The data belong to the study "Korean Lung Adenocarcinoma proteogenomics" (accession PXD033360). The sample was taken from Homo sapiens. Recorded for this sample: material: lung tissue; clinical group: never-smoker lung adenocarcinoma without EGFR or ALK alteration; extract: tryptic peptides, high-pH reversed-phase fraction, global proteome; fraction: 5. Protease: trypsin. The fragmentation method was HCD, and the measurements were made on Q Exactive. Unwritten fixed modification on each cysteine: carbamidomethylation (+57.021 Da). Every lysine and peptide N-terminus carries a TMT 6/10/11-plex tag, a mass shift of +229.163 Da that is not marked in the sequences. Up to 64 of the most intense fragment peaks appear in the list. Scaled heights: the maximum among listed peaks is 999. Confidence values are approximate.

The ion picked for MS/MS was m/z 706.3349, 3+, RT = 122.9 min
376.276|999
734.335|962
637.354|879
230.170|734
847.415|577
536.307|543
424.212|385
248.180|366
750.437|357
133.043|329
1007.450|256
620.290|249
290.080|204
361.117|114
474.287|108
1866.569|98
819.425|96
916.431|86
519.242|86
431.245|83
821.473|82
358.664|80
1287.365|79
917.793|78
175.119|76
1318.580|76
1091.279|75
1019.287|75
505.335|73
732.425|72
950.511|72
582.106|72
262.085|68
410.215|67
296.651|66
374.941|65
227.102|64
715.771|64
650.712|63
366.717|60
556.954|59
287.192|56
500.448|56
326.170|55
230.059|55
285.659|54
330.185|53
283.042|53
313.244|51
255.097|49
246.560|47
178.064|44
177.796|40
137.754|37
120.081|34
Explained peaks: 376.28 -> y1 +K, 536.31 -> y2 +C, 637.35 -> y3 +T, 750.44 -> y4 +L, 821.47 -> y5 +A, 950.51 -> y6 +E, 519.24 -> b2 +EC, 620.29 -> b3 +T, 734.34 -> b4 +N, 847.42 -> b5 +L, 1007.45 -> b6 +C, 732.43 -> y4-H2O, 366.72 -> y4-H2O++, 819.43 -> a5, 262.09 -> int(CT), 290.08 -> int(CE), 361.12 -> int(CEA), 133.04 -> imm(C(cam)), 230.17 -> tag ion
Top candidate: ECTNLCCEALTCK - very high
Modifications: only the fixed ones
Formula: C79[13C]8H147N21[15N]2O29S4
Intensity explained: 70%
Bonds covered: 11 of 12
Neutral mass: 2115.983 Da
Residues the ladder does not order: E1-C2